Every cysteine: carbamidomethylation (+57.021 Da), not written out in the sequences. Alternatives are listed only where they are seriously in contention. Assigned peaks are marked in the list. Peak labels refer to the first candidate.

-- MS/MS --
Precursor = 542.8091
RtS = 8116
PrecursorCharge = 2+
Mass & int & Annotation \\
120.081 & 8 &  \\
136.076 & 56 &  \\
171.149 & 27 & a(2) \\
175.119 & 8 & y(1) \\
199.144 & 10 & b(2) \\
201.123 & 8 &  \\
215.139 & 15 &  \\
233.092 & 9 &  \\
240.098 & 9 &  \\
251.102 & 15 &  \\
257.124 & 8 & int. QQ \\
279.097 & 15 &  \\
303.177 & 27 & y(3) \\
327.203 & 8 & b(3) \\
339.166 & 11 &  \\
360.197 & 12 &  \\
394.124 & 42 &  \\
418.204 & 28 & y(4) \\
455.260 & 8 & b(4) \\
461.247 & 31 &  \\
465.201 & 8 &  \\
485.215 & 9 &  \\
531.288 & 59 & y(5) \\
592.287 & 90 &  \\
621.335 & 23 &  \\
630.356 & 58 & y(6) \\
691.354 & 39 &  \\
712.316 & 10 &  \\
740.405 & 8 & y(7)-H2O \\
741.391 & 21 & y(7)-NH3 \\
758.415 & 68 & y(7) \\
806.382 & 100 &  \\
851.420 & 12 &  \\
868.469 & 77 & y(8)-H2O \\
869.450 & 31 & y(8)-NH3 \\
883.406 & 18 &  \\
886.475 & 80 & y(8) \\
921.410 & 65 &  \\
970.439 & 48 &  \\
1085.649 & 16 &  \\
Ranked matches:
1. VVQQVIDAGR (prob. 0.99)
Chemical formula: C46H81N15O15
Calculated monoisotopic mass: 1083.6037 Da
Precursor error: -0.0 ppm
Share of listed intensity explained: 44%
Bond coverage: 7 of 9
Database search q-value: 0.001
Protein: GTPase Der (der, A0A2I1I2U2)
Observed mass: 1083.604 Da
Order not fixed by the main ion series: A8-G9

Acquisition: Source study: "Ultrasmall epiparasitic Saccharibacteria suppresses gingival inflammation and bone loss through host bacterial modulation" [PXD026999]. Organism of origin: Schaalia odontolytica. The study asks how association with the ultrasmall epibiont Saccharibacteria (TM7) changes its host bacterium Schaalia odontolytica XH001 and its ability to induce periodontal inflammation. Cell wall proteomes of XH001 cultures with and without the TM7 epibiont (5 biological replicates each) were compared by nanoLC-MS/MS. Sample conditions: material: cell wall; medium: brain heart infusion (BHI) broth; time: 24 h growth; extract: mutanolysin-released cell wall proteins. Protease for the digest: trypsin. Instrument = Orbitrap Fusion.